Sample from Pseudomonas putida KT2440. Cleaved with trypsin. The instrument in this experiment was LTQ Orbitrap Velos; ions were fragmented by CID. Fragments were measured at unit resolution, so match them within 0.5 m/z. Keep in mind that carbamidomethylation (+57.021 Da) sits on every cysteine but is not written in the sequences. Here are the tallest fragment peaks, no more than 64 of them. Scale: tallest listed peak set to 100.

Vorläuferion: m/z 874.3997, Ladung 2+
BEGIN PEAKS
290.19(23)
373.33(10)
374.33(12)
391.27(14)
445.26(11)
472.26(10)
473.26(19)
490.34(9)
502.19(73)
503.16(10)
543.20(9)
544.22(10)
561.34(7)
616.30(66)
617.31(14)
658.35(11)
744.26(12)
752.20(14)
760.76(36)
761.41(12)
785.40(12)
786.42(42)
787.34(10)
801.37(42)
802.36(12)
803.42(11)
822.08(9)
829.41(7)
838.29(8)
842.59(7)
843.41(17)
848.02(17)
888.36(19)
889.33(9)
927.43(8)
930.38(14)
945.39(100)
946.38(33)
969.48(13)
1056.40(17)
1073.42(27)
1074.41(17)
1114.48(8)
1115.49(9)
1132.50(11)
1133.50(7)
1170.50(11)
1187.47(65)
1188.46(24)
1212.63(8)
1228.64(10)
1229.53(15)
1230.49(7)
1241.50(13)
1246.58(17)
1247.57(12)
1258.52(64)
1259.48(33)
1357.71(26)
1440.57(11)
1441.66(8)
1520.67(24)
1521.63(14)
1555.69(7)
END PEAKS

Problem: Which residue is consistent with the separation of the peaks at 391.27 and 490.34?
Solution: Gap 99.07: valine (V), residue mass 99.07.

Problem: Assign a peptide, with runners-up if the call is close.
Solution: QVYVANQGSGQNPDDR
Posterior probability: 99%

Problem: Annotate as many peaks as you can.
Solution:
290.19 → y2
391.27 → b3
472.26 → b4-H2O
473.26 → b4-NH3
490.34 → b4
502.19 → y4
503.16 → y4 iso1
543.20 → b5-H2O
544.22 → b5-NH3
561.34 → b5
616.30 → y5
617.31 → y5 iso1
658.35 → b6-NH3
744.26 → y6
760.76 → y14^2
785.40 → b7-H2O
786.42 → b7-NH3
787.34 → b7-NH3 iso1
801.37 → y7
802.36 → y7 iso1
803.42 → b7
842.59 → b8-H2O
843.41 → b8-NH3
888.36 → y8
889.33 → y8 iso1
927.43 → y9-H2O
930.38 → b9-NH3
945.39 → y9
946.38 → y9 iso1
1056.40 → y10-NH3
1073.42 → y10
1074.41 → y10 iso1
1114.48 → b11-H2O
1115.49 → b11-NH3
1132.50 → b11
1133.50 → b11 iso1
1170.50 → y11-NH3
1187.47 → y11
1188.46 → y11 iso1
1228.64 → b12-H2O
1229.53 → b12-NH3
1230.49 → b12-NH3 iso1
1241.50 → y12-NH3
1246.58 → b12
1247.57 → b12 iso1
1258.52 → y12
1259.48 → y12 iso1
1357.71 → y13
1440.57 → b14-H2O
1520.67 → y14
1521.63 → y14 iso1
1555.69 → b15-H2O